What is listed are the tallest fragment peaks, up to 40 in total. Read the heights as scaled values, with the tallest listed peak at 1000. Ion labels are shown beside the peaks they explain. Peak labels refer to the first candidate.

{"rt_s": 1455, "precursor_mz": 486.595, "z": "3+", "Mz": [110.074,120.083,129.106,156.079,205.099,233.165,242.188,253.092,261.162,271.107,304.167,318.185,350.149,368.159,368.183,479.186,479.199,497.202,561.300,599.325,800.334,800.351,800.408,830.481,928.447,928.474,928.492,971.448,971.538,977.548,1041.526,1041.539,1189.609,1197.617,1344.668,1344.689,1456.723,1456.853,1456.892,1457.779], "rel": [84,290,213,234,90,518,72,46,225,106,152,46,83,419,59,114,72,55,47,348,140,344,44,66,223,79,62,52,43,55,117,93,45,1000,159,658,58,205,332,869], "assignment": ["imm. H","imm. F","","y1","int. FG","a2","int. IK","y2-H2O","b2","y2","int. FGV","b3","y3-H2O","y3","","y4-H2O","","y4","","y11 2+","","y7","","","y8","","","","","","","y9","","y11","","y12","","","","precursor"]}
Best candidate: IFGVIKGFVEPDH
Confidence in the match: 99%
PTMs: none
Monoisotopic mass: 1456.7715 Da
Share of listed intensity explained: 77%
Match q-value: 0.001

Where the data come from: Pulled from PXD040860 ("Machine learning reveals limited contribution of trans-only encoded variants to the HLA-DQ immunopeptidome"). The sample under study is from Homo sapiens. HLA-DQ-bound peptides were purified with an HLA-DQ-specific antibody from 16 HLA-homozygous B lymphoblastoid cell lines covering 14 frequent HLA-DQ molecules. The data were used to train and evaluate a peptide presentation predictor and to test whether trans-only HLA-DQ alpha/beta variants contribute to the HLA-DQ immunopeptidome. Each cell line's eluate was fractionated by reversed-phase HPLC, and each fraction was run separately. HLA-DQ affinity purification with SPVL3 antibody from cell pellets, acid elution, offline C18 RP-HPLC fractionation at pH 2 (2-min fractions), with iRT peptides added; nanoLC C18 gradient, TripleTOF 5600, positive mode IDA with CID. Sample details: run type: fraction series; strain: IHW09072; material: HLA-homozygous B lymphoblastoid cells; medium: RPMI with 15% fetal bovine serum and sodium pyruvate; extract: HLA-DQ-bound peptides (SPVL3 antibody affinity eluate); fraction: RP-HPLC fraction 23. Take into account that no protease digestion was applied to these peptides. These spectra were measured on TripleTOF 5600.